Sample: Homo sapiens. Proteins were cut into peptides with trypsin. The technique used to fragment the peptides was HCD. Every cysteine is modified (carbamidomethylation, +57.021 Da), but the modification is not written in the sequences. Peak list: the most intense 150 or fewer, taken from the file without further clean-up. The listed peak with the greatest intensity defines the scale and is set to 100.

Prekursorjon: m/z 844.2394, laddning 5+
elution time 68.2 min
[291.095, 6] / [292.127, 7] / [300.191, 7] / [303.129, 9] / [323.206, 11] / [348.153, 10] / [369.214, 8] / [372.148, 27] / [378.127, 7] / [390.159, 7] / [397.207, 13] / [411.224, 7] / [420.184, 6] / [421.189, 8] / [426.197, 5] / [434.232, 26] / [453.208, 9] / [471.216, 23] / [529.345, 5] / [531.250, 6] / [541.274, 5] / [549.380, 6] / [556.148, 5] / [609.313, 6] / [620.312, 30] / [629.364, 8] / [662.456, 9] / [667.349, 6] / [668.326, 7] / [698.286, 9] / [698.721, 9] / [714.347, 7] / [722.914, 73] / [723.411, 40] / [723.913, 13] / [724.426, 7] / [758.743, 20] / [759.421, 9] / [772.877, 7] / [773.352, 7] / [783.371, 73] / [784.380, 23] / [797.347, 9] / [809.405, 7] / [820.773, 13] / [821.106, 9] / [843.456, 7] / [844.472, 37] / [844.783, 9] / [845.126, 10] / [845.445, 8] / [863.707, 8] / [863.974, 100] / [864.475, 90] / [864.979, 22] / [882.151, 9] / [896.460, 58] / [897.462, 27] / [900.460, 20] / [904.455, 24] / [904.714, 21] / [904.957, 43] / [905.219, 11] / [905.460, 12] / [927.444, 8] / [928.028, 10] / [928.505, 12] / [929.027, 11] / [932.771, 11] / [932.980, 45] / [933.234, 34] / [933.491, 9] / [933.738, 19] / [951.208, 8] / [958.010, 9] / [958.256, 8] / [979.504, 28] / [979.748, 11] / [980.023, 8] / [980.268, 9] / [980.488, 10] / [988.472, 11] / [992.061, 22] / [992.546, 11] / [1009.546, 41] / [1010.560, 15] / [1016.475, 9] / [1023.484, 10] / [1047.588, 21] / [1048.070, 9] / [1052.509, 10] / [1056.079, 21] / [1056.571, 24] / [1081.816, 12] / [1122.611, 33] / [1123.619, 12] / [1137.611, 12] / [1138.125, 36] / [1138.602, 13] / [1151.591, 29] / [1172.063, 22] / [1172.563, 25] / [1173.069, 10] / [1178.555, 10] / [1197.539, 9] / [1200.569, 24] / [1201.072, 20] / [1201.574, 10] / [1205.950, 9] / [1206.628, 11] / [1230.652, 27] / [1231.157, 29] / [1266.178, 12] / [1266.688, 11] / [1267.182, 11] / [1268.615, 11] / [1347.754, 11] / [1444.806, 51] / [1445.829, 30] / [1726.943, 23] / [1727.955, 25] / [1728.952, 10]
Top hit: SSQSVLYSSNNKNYLAWYQQKPGQPPKLLIYWASTR via the M+1 peak, probability 0.85
PTMs: none | Theoretical neutral mass: 4215.1542 Da | Matched intensity: 52% | Cleavages seen: 18 of 35 | Taxon: Homo sapiens | Precursor neutral mass: 4216.161 Da (M+1 peak)
Annotated peaks:
int(YQ)	292.127
int(SVL)	300.191
b3	303.129
int(PPK)	323.206
b4-H2O	372.148
b4	390.159
int(YQQ)	420.184
y4	434.232
b5-H2O	471.216
y5	620.312
int(PPKLLI)	662.456
y12^2+	722.914
y12^2+ iso1	723.411
y12^2+ iso2	723.913
y19^3+	758.743
y6	783.371
y6 iso1	784.380
y20^3+	820.773
y20^3+ iso1	821.106
y15^2+	863.974
y15^2+ iso1	864.475
y15^2+ iso2	864.979
y22^3+	882.151
y7	896.460
y7 iso1	897.462
y16^2+	928.028
y17^2+	992.061
y8	1009.546
y18-NH3^2+	1047.588
y18^2+	1056.079
y9	1122.611
y9 iso1	1123.619
y19^2+	1137.611
y20^2+	1230.652
y20^2+ iso1	1231.157
y21^2+	1266.178
y21^2+ iso1	1266.688
y21^2+ iso2	1267.182
y11	1347.754
y12	1444.806
y15	1726.943
y15 iso1	1727.955
y15 iso2	1728.952